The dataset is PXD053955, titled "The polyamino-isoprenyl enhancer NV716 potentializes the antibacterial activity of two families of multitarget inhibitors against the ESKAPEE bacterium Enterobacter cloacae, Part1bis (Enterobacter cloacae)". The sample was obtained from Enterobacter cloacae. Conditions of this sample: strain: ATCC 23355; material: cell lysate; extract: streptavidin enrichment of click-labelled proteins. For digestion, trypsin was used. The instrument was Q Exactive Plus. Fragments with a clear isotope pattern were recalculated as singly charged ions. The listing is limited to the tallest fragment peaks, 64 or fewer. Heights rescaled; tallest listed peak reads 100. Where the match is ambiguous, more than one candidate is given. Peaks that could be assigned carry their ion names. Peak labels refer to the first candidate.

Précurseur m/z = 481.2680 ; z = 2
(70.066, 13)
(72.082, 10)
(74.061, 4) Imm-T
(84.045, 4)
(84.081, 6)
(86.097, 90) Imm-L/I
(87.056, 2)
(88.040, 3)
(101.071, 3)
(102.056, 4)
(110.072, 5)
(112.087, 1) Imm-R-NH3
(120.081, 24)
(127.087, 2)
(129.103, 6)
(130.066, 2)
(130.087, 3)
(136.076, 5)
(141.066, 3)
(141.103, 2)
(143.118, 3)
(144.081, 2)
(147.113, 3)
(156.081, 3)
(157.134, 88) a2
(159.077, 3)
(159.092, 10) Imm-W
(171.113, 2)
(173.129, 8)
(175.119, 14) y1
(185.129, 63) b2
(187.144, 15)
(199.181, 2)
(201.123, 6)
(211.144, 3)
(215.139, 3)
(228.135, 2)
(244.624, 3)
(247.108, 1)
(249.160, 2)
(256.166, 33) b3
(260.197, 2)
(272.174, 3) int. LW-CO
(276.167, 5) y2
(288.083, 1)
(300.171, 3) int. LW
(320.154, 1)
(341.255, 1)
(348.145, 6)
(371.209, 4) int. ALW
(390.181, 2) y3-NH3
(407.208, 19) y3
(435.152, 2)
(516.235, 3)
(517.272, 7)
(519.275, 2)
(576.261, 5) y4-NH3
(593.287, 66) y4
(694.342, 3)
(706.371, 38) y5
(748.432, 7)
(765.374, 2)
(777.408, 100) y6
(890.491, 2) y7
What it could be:
1. ALALWMTR (confidence 99%)
Molecular formula: C44H72N12O10S
Calculated monoisotopic mass: 960.5215 Da
Mass error: -0.1 ppm
Intensity explained: 74%
Bond coverage: 7 of 7
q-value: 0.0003
Precursor neutral mass: 960.521 Da
Residues the ladder does not order: none